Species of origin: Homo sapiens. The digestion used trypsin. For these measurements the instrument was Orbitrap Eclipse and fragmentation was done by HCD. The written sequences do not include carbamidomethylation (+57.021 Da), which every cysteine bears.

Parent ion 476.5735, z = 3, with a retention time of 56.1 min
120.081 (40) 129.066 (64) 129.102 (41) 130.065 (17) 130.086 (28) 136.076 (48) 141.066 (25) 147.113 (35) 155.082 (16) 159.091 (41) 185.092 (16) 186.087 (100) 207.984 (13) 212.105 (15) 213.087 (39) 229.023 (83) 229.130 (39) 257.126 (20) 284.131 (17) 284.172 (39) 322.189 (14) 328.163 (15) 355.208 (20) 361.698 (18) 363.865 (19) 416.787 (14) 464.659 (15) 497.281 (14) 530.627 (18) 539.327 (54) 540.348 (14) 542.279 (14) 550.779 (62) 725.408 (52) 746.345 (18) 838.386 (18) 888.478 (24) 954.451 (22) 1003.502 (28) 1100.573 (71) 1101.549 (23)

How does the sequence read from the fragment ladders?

Precursor m/z 476.5735 at 3+ works out to 1426.699 Da neutral mass.

With water plus a proton (19.018) as the starting point, the y ladder from the C-terminus reads:
y1 147.113: +128.095 = K
y2 284.172: +137.059 = H
y3 355.208: +71.036 = A
y5 539.327: +184.119 = possibly A + L/I (order not shown)
y6 725.408: +186.081 = W
y7 888.478: +163.070 = Y
y8 1003.502: +115.024 = D
Delta mass, final y ion to intact peptide (MH+): 424.20 = a gap that this step does not resolve

Take a proton (1.007) as the start and read the b series from the N-terminus:
b ion 129.066: +128.059 = possibly Q, or A + G (order not shown)
b ion 186.087: +57.021 = G
b ion 257.126: +71.039 = A
b ion 328.163: +71.037 = A

Joining the ladders at b 328.163 and y 1003.502: 97.05 = P

These steps get as far as [128.059]GAAPDYW[184.119]AHK, leaving the gaps open.

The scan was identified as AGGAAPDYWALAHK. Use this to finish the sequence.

128.059 Da is AG, whose residues add up to 128.059.
184.119 Da is AL, whose residues add up to 184.121.
Calculated mass 1426.699 Da; observed 1426.699 Da.

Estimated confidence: 99%
Ion assignments: 186.087 (b3+) | 129.066 (b2+) | 550.779 (y9++) | 539.327 (y5+) | 725.408 (y6+) | 136.076 (imm Y) | 159.091 (imm W) | 129.102 (y1-H2O+) | 213.087 (int. PD) | 284.172 (y2+) | 229.130 (a4+) | 147.113 (y1+) | 130.086 (y1-NH3+) | 1003.502 (y8+) | 888.478 (y7+) | 257.126 (b4+) | 355.208 (y3+) | 185.092 (int. PD-CO) | 328.163 (b5+) | 322.189 (int. LAH)